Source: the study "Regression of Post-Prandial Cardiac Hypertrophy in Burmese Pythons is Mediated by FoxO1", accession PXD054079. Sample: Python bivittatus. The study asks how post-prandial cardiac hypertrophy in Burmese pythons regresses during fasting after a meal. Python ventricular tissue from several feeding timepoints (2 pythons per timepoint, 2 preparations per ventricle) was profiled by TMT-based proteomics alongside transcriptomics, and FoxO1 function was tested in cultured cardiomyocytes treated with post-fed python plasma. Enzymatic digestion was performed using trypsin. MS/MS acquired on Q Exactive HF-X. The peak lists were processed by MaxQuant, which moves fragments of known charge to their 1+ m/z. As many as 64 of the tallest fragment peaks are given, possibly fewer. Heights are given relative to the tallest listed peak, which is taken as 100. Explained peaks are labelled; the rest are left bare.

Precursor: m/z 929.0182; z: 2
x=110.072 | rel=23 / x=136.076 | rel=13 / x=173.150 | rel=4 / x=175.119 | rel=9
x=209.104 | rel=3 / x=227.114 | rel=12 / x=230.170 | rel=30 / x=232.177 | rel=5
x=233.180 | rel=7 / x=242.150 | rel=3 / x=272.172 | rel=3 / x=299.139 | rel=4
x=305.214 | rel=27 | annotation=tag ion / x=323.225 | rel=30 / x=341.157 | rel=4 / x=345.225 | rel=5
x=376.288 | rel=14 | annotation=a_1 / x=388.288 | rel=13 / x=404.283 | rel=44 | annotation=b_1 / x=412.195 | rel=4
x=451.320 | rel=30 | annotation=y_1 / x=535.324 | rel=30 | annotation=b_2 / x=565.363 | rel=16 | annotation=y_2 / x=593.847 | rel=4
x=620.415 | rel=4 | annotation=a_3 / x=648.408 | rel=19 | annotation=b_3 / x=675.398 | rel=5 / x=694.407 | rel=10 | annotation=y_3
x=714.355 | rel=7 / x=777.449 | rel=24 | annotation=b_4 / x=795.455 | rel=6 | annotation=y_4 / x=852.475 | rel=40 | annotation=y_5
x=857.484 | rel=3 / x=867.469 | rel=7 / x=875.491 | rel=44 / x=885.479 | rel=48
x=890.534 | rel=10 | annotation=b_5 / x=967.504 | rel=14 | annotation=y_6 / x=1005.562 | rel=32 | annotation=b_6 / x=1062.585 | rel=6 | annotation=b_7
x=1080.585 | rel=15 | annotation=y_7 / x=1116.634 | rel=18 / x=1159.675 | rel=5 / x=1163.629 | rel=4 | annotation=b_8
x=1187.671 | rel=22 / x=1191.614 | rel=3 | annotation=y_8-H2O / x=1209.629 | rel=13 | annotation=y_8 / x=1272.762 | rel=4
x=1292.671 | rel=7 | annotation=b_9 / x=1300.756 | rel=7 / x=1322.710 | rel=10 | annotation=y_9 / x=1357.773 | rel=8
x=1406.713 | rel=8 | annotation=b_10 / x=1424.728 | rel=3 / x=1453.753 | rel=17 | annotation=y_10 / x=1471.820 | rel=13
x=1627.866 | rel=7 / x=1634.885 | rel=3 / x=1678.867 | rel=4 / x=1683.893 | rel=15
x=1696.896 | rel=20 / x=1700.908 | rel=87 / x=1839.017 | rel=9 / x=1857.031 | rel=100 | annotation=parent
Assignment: [TMTpro]-VMIELDGTENK[TMTpro]
Match probability: 0.99
Modifications: a TMTpro tag on the N-terminus and a TMTpro tag on K11
Chemical formula: C68[13C]14H139N15[15N]4O26S
Monoisotopic mass: 1856.0210 Da
Mass error: +0.4 ppm
Intensity explained: 49%
Cleavages seen: 10 of 10
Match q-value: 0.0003
Protein match: Alpha-enolase (LOC103048343, A0A9F2WH56)
Protein positions: 93-103